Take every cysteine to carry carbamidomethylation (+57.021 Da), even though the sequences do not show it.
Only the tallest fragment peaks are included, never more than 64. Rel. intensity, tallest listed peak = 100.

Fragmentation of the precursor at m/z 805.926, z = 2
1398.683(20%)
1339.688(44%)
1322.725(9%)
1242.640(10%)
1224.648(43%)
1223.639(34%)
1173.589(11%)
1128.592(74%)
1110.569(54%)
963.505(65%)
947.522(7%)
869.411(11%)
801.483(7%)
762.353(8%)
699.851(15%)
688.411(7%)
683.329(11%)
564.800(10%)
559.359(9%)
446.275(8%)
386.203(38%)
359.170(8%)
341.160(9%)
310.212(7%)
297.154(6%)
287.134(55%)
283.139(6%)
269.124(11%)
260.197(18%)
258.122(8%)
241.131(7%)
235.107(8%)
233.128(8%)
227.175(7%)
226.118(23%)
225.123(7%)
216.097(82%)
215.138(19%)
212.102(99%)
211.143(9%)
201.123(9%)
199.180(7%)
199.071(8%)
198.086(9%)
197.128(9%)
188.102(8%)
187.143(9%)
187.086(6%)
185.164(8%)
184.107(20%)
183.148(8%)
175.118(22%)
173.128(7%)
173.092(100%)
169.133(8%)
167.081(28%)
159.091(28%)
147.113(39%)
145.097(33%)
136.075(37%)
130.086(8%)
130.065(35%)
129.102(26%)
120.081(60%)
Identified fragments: 147.113: y1, 260.197: y2, 446.275: y3, 559.359: y4, 801.483: y6, 1128.592: y9, 564.800: y9++, 1242.640: y10, 1339.688: y11, 173.092: b2, 129.102: y1-H2O, 130.086: y1-NH3, 145.097: a2, 159.091: imm. W
Sequences that fit: {"TAVPNPDDLELWLK": 0.99}
Theoretical neutral mass: 1609.8352 Da
Bond coverage: 9 of 13
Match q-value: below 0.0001
Organism: Glycine max
Observed mass: 1609.837 Da

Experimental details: In terms of species, the sample is from Glycine max. Conditions of this sample: material: leaf; setting: growth chamber, vermiculite; time: 28 days after planting. Proteins were cut into peptides with trypsin. Instrument of acquisition: Q Exactive HF.